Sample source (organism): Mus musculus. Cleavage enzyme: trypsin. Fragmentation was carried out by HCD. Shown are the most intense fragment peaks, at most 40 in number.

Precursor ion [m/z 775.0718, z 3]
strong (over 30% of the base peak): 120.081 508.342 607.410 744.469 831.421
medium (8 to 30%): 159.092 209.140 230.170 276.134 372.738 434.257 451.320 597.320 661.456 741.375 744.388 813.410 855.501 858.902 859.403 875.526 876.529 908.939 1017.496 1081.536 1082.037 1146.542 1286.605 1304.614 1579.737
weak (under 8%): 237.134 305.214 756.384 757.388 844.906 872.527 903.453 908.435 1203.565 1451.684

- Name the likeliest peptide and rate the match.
  [TMTpro]-EYFSWEGTFQHVGK[TMTpro], 0.99

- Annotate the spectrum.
  451.320 [y1] | 508.342 [y2] | 607.410 [y3] | 744.469 [y4] | 372.738 [y4 2+] | 872.527 [y5] | 434.257 [b1] | 597.320 [b2] | 744.388 [b3] | 831.421 [b4] | 1017.496 [b5] | 1146.542 [b6] | 1203.565 [b7] | 1304.614 [b8] | 1451.684 [b9] | 1579.737 [b10] | 858.902 [b11 2+] | 908.435 [b12 2+] | 855.501 [y5-NH3] | 813.410 [b4-H2O] | 1286.605 [b8-H2O] | 209.140 [int(HV-CO)] | 237.134 [int(HV)] | 276.134 [int(FQ)] | 120.081 [imm F] | 159.092 [imm W] | 305.214 [tag ion] | 859.403 [b11 2+ isotope] | 908.939 [b12 2+ isotope]

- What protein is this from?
  Elongation factor 1-gamma (Eef1g, Q9D8N0), residues 415 to 428.

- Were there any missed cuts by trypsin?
  No, none.

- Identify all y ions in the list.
  y1, y2, y3, y4 and y5.